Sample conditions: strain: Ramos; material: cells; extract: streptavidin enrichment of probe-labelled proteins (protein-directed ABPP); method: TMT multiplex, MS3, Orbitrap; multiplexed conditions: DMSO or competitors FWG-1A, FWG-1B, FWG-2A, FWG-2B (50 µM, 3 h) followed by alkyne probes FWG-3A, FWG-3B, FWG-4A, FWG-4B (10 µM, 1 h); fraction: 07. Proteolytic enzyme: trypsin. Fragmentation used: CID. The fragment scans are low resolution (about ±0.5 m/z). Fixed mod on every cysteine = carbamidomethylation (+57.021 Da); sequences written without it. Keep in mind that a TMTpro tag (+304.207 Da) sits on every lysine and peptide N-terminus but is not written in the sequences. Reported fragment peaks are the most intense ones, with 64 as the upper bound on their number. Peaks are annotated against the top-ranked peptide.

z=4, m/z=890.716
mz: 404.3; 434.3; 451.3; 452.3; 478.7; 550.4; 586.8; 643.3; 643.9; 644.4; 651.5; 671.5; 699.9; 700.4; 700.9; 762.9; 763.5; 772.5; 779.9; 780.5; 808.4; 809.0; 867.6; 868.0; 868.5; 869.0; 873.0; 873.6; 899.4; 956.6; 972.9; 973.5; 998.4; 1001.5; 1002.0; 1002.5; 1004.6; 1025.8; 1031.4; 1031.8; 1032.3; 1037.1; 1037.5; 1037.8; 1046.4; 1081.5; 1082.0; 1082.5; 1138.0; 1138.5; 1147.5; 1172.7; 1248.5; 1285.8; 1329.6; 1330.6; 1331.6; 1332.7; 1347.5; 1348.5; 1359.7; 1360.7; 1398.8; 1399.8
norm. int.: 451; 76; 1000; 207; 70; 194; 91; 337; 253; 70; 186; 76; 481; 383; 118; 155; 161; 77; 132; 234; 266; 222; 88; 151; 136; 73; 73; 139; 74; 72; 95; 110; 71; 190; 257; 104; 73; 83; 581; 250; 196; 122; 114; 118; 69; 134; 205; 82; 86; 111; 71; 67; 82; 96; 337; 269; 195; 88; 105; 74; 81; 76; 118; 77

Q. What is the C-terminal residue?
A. Lysine (K)

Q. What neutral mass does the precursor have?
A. 3558.835 Da = 4 × (m/z − 1.00728).

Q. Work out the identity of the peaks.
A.
ion	m/z
y1 +K	451.3
y2 +V	550.4
y3 +T	651.5
y4 +E	780.5
y13^2	899.4
y14^2 +F	972.9
y15^2 +G	1002.0
y16^2 +C	1082.0
y17^2 +I	1138.5
b1 +V	404.3
b4 +PGI	671.5
b5 +T	772.5
b7 +IA	956.6
b9 +TD	1172.7
b10 +I	1285.8
b11 +I	1398.8
b11^2	699.9
b13^2 +CG	808.4
y4-17	763.5
b6-18	867.6
b14-18^2	873.0
y1 iso1	452.3
b11 iso1	1399.8

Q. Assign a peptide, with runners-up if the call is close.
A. VPGITIATDIICGFPGETDQDFQETVK
Match confidence: 99%
Lower-ranked matches: n/a